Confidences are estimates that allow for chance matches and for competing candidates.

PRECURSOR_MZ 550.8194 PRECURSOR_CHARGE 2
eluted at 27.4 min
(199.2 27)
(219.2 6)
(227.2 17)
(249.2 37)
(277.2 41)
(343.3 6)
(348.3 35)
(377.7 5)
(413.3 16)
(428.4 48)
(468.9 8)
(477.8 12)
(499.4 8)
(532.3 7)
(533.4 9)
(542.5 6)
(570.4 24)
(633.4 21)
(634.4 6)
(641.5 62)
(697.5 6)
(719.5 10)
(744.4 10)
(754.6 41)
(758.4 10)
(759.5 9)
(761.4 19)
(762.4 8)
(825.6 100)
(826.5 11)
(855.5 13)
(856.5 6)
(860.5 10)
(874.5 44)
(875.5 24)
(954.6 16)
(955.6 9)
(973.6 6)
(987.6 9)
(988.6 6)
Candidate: ILLQTQQEK - 0.99
Calculated monoisotopic mass: 1099.6237 Da
Bond coverage: 8 of 8
Measured neutral mass: 1099.624 Da
Order not fixed by the main ion series: none
Annotated peaks:
mz,ion
532.3,y4+
633.4,y5+
761.4,y6+
874.5,y7+
987.6,y8+
227.2,b2+
697.5,b6+
825.6,b7+
954.6,b8+
744.4,y6-NH3+
199.2,a2+
634.4,y5+ isotope
762.4,y6+ isotope
826.5,b7+ isotope
875.5,y7+ isotope
955.6,b8+ isotope
988.6,y8+ isotope

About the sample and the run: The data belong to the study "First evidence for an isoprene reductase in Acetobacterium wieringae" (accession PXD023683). Experimental condition: organism: enrichment culture (Acetobacterium wieringae and Comamonas sp.); material: cells; medium: H2/bicarbonate minimal medium; treatment: no isoprene; time: 10 days. The proteins underwent trypsin digestion. Fragment spectra were generated by HCD and measured on Orbitrap Fusion Lumos. Fragment masses are of low resolution, good to about 0.5 m/z.